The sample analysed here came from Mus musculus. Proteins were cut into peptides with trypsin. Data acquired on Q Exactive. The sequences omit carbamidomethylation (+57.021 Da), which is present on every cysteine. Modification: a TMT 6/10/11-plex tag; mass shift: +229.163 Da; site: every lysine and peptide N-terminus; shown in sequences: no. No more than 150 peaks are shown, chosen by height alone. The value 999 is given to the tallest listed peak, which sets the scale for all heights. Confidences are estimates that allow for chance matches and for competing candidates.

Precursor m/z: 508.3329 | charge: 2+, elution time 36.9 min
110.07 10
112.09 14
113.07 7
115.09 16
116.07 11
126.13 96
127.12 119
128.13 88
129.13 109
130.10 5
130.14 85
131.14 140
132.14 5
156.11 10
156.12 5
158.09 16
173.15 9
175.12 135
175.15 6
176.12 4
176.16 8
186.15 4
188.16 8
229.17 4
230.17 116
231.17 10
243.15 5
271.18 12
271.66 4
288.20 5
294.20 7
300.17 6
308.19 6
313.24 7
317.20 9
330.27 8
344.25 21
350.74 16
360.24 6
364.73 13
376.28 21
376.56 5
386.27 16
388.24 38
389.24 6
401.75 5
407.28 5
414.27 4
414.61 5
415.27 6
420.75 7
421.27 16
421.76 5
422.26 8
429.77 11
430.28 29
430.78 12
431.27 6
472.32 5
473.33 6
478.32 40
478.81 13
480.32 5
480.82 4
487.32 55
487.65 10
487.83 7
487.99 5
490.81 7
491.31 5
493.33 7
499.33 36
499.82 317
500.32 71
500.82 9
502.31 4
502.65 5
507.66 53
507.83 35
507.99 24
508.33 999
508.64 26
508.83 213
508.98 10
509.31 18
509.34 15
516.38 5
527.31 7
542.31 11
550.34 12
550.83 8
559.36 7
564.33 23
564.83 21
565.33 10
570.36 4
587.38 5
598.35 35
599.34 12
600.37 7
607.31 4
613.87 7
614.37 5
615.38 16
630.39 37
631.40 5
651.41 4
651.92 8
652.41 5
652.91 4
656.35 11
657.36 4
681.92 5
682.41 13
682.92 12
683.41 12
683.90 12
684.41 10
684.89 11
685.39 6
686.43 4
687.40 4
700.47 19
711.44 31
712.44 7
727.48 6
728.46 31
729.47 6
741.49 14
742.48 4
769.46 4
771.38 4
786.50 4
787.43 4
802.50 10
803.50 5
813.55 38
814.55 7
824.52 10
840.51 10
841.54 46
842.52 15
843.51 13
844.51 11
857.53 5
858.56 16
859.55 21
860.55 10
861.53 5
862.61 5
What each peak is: 508.33 parent++, 499.82 parent-NH3++, 508.83 parent++ M+1, 131.14 reporter, 175.12 y1, 127.12 reporter, 230.17 intact tag, 129.13 reporter, 126.13 reporter, 128.13 reporter, 130.14 reporter, 500.32 parent-NH3++ M+1, 841.54 b6, 813.55 a6, 630.39 y6, 499.33 parent-H2O++, 598.35 b4-NH3, 728.46 b5, 711.44 b5-NH3, 700.47 a5, 615.38 b4, 158.09 y1-NH3, 421.27 b6++, 386.27 b1, 112.09 imm. R-NH3, 364.73 b5++, 271.18 y2-NH3, 231.17 intact tag M+1, 824.52 b6-NH3, 500.82 parent-NH3++ M+2, 814.55 a6 M+1, 527.31 b3-NH3, 712.44 b5-NH3 M+1, 308.19 b4++, 729.47 b5 M+1, 288.20 y2, 631.40 y6 M+1, 132.14 reporter M+1, 472.32 y4, 176.12 y1 M+1
Proposed sequence: RASAILR
Conf.: 50%
Also possible: ASRALLR [30%]; RAASLLR [10%]
More than one sequence is compatible with the scan.
Precursor neutral mass: 1014.651 Da